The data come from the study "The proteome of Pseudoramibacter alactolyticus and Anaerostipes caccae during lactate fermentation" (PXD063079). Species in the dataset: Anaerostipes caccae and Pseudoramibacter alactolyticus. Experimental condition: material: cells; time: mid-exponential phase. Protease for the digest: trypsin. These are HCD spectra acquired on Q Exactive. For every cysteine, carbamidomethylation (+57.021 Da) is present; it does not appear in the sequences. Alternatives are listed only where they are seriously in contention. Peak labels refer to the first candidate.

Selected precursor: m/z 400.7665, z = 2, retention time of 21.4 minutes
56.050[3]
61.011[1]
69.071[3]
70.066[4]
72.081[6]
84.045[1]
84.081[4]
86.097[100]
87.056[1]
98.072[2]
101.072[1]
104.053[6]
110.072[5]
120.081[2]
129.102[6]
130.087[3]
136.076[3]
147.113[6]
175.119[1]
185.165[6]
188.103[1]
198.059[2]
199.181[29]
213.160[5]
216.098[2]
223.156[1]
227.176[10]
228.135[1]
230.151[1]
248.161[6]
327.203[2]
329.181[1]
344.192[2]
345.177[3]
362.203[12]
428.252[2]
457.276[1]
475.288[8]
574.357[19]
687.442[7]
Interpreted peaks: [(147.113, "y1+ +K"), (248.161, "y2+ +T"), (362.203, "y3+ +N"), (475.288, "y4+ +I"), (574.357, "y5+ +V"), (687.442, "y6+ +L"), (227.176, "b2+ +IL"), (129.102, "y1-H2O+"), (130.087, "y1-NH3+"), (230.151, "y2-H2O+"), (344.192, "y3-H2O+"), (345.177, "y3-NH3+"), (457.276, "y4-H2O+"), (199.181, "a2+"), (185.165, "int LV-CO"), (188.103, "int NT-CO"), (213.160, "int LV"), (216.098, "int NT"), (228.135, "int IN"), (327.203, "int VIN"), (329.181, "int INT"), (428.252, "int VINT"), (72.081, "imm(V)"), (84.081, "imm(K-NH3)"), (86.097, "imm(L/I)"), (87.056, "imm(N)")]
Assignment: ILVINTK (almost certain, 99%)
Molecular formula: C37H69N9O10
Calculated mass: 799.5167 Da
Precursor mass error: +2.1 ppm
Intensity explained: 87%
Protein: Small ribosomal subunit protein bS20 (rpsT, B0MCH1)
Protein's organism: Anaerostipes caccae
Measured neutral mass: 799.518 Da
Residues the ladder does not order: none